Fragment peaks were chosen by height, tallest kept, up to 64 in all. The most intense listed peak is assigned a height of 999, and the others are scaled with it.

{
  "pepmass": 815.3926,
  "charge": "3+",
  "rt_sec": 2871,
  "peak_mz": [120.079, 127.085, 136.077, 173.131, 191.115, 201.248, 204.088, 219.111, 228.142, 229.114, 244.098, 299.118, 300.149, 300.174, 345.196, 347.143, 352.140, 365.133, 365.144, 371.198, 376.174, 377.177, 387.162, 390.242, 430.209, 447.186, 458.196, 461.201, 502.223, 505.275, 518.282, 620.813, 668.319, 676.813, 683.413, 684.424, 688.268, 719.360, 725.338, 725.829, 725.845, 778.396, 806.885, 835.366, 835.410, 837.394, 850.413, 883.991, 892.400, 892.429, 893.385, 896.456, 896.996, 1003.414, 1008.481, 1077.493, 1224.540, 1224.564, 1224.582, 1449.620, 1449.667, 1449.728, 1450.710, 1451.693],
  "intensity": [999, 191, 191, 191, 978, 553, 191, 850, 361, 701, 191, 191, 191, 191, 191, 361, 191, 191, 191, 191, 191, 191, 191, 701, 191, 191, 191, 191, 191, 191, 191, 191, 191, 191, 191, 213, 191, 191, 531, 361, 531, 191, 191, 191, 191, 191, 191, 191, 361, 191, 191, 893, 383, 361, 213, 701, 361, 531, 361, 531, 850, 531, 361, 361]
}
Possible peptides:
- AFLDALNSYPQFGQGGSADDSKR (99%)
Modified residues: none; Theoretical neutral mass: 2443.1404 Da; Share of listed intensity explained: 50%; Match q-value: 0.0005; Residues the ladder does not order: A1-F2, L3-N7, G13-Q14, S17-D19, S21-R23
Peaks accounted for:
immonium F	120.079
immonium Y	136.077
a2	191.115
b2	219.111
int LD	229.114
int NSY	365.144
y3	390.242
int PQFG	430.209
y10-NH3++	502.223
y4	505.275
y13-NH3++	668.319
y13++	676.813
y14++	725.338
y14++ 13C	725.829
y14++ 13C	725.845
y7	778.396
y15++	806.885
y8	835.410
y16++	850.413
y9	892.400
y10-NH3	1003.414
y11	1077.493
y12	1224.564
y14	1449.667

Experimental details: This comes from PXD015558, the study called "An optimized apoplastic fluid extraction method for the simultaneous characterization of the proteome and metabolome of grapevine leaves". In terms of species, the sample is from Vitis vinifera. The sample: material: leaf apoplastic fluid; extract: apoplastic proteins, methanol/ammonium acetate precipitated, in-gel trypsin digest. Proteolysis was carried out with trypsin. The instrument was TripleTOF 6600.